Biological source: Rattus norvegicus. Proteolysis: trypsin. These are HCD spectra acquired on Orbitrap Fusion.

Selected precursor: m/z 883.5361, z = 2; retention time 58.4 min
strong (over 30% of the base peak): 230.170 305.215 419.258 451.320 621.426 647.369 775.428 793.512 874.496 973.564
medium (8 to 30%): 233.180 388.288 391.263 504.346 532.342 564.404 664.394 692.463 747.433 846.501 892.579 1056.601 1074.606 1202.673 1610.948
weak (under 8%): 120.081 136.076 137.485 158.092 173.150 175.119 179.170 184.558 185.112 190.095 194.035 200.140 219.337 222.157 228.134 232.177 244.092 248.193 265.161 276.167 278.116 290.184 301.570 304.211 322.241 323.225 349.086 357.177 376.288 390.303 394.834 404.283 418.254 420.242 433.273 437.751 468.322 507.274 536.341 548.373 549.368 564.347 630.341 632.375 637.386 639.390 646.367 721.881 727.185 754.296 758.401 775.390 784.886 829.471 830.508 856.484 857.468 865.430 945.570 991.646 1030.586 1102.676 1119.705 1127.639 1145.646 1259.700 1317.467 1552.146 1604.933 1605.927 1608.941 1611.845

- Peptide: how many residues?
  11 residues in total.

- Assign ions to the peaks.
  - QV-CO internal, 200.140
- QV internal, 228.134
- DQ internal, 244.092
- intact tag, 305.215
- IDQ internal, 357.177
- a1, 391.263
- b1, 419.258
- y1, 451.320
- a2, 504.346
- b2, 532.342
- y2, 564.404
- y3, 621.426
- b3-NH3, 630.341
- b3, 647.369
- y4, 692.463
- a4, 747.433
- b4-NH3, 758.401
- b4, 775.428
- y5, 793.512
- a5, 846.501
- b5-H2O, 856.484
- b5-NH3, 857.468
- b5, 874.496
- y6, 892.579
- a6, 945.570
- b6, 973.564
- y7, 991.646
- b7-H2O, 1056.601
- b7, 1074.606
- y8-NH3, 1102.676
- y8, 1119.705
- b8-H2O, 1127.639
- b8, 1145.646
- b9, 1202.673

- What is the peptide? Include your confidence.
  [+304.2071]-NIDQVVTAGLK[+304.2071] (0.99)

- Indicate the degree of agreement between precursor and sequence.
  Since the calculated m/z is 883.5370, the error works out to -1.0 ppm.

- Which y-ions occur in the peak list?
  y1, y2, y3, y4, y5, y6, y7 and y8.

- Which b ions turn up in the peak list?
  b1, b2, b3, b4, b5, b6, b7, b8 and b9.

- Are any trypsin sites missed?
  Zero.